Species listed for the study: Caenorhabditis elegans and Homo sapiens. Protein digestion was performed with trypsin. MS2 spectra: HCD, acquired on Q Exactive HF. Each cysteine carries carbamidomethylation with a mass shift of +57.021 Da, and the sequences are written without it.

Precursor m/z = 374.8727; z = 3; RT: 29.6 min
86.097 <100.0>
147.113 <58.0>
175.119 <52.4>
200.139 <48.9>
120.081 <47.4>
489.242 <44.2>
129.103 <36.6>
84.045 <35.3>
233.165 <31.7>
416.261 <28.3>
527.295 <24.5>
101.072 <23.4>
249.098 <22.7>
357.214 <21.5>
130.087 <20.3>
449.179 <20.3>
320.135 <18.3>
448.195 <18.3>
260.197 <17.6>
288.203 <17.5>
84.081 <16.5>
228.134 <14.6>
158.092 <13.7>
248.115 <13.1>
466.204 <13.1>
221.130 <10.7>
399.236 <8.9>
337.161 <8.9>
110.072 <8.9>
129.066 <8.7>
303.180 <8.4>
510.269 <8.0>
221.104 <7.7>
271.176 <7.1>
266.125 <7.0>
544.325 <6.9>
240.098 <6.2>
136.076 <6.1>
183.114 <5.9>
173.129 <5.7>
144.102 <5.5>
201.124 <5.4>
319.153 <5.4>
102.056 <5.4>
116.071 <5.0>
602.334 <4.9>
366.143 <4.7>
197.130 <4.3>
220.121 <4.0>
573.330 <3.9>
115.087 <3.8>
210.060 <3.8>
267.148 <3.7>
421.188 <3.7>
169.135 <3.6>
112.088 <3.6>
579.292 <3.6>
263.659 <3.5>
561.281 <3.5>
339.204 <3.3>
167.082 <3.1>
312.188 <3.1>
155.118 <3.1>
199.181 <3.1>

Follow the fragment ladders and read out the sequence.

Precursor m/z 374.8727 at 3+ works out to 1121.596 Da neutral mass.

y series, read from the C-terminus, beginning at water plus a proton (19.018):
y1 175.119: +156.101 = R
y2 288.203: +113.084 = L/I
y3 416.261: +128.058 = Q
y4 544.325: +128.064 = Q
Between the last y ion and the whole peptide (MH+): 578.28 = residues left unassigned

b ladder (N-terminus first), start = proton (1.007):
b2 266.125: +265.118 = a gap that may be H + Q (this step gives no order)
b3 337.161: +71.036 = A
b4 466.204: +129.043 = E
b5 579.292: +113.088 = L/I

Reading, N- to C-terminus: <265.118>AELQQLR (unresolved stretches are given as masses). Leu and Ile weigh the same, so both are written L.

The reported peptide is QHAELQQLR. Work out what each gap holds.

- QH: calculated 265.117, observed 265.118
Its calculated mass is 1121.594 Da, and the precursor gives 1121.596.

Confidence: 0.99
Marked peaks: 84.045 is immonium E-H2O | 86.097 is immonium L/I | 101.072 is a1+ | 102.056 is immonium E | 110.072 is immonium H | 112.088 is immonium R-NH3 | 158.092 is y1-NH3+ | 175.119 is y1+ | 248.115 is b2-H2O+ | 249.098 is b2-NH3+ | 266.125 is b2+ | 271.176 is y2-NH3+ | 288.203 is y2+ | 319.153 is b3-H2O+ | 320.135 is b3-NH3+ | 337.161 is b3+ | 399.236 is y3-NH3+ | 416.261 is y3+ | 448.195 is b4-H2O+ | 449.179 is b4-NH3+ | 466.204 is b4+ | 527.295 is y4-NH3+ | 544.325 is y4+ | 561.281 is b5-H2O+ | 579.292 is b5+